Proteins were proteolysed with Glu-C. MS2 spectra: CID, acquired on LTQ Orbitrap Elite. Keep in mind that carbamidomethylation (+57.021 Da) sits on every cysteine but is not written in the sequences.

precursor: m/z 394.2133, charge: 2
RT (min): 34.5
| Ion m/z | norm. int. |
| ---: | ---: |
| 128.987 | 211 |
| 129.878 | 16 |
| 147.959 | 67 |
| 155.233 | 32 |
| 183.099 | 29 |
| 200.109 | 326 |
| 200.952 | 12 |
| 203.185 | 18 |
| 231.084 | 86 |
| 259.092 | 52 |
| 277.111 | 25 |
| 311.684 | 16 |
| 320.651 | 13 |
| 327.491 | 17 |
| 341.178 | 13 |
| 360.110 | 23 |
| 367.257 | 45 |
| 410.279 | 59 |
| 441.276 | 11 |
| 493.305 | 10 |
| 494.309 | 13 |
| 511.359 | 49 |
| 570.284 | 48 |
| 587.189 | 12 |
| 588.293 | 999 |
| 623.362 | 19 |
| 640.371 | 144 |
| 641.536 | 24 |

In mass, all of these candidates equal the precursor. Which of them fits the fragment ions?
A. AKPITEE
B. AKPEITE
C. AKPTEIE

Choice A, AKPITEE. Matching the b and y ions to the spectrum gives 4 for A, 2 for B and 2 for C.

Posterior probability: 99%
Labelled peaks: 588.293 (y5); 640.371 (b6); 410.279 (b4); 259.092 (y2-H2O); 570.284 (y5-H2O); 277.111 (y2); 623.362 (b6-NH3); 311.684 (b6-H2O++); 494.309 (b5-NH3); 493.305 (b5-H2O)